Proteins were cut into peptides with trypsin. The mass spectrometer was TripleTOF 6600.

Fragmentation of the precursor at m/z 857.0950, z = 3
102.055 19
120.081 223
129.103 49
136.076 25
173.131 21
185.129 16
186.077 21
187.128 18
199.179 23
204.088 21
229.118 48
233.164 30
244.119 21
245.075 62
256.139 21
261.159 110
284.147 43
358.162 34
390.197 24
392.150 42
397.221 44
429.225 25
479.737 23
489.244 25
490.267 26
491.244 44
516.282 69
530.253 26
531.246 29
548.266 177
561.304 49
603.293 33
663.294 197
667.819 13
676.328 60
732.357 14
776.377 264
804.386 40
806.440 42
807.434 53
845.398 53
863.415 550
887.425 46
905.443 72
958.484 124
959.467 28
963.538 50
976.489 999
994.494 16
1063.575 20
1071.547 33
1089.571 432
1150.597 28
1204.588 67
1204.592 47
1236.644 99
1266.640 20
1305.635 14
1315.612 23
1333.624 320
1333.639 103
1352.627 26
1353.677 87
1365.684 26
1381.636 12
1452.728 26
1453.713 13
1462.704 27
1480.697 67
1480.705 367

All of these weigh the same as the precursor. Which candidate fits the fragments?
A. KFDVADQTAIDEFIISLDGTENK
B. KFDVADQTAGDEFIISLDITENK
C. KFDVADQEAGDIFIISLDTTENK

Select A (KFDVADQTAIDEFIISLDGTENK).

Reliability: confident, 99%
Assignments: 261.16 y2+ +NK, 390.20 y3+ +E, 491.24 y4+ +T, 548.27 y5+ +G, 663.29 y6+ +D, 776.38 y7+ +L, 863.42 y8+ +S, 1236.64 y11+ +FII, 1365.68 y12+ +E, 1480.71 y13+ +D, 490.27 b4+, 561.30 b5+ +A, 676.33 b6+ +D, 804.39 b7+ +Q, 905.44 b8+ +T, 1089.57 b10+ +AI, 1204.59 b11+ +D, 1333.62 b12+ +E, 1480.70 b13+ +F, 129.10 y1-H2O+, 530.25 y5-H2O+, 531.25 y5-NH3+, 845.40 y8-H2O+, 958.48 y9-H2O+, 959.47 y9-NH3+, 732.36 y13-NH3++, 887.43 b8-H2O+, 479.74 b9-H2O++, 1071.55 b10-H2O+, 1315.61 b12-H2O+, 1462.70 b13-H2O+, 1305.64 a12+, 185.13 internal AI, 229.12 internal ID, 245.08 internal DE, 358.16 internal IDE, 102.06 imm. E, 120.08 imm. F